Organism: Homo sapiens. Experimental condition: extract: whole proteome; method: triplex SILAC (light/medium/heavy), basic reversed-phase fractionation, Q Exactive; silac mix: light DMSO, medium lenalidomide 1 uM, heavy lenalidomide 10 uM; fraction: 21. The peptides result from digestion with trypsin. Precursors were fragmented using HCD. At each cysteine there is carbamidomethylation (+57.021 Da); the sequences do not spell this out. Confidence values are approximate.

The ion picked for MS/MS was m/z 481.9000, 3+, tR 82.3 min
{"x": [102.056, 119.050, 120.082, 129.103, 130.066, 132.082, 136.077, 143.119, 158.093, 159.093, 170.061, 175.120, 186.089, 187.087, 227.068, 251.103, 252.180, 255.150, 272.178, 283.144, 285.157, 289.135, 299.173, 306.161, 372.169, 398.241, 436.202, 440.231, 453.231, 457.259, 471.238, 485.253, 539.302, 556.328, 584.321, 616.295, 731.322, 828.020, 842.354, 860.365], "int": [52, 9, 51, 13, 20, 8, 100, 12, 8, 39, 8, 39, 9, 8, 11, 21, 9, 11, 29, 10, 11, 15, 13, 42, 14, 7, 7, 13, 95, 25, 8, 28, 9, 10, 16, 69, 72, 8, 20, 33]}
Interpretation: WLGGAVEDYFMR (prob. 0.99)
Modifications: none
Chemical formula: C67H94N16O18S
Monoisotopic mass: 1442.6653 Da
Share of listed intensity explained: 80%
Bonds covered: 7 of 11
Source protein: Pre-rRNA-processing protein TSR2 homolog (TSR2, Q969E8)
Organism: Homo sapiens
Order not shown by the fragments: W1-A5
Peaks accounted for: immonium E = 102.056; immonium F = 120.082; immonium Y = 136.077; y1-NH3+ = 158.093; immonium W = 159.093; y1+ = 175.120; int GGA = 186.089; a2+ = 272.178; int GGAV = 285.157; y2-NH3+ = 289.135; int LGGA = 299.173; y2+ = 306.161; y3-NH3+ = 436.202; y3+ = 453.231; a5+ = 457.259; b5+ = 485.253; a6+ = 556.328; b6+ = 584.321; y4+ = 616.295; y5+ = 731.322; y6-H2O+ = 842.354; y6+ = 860.365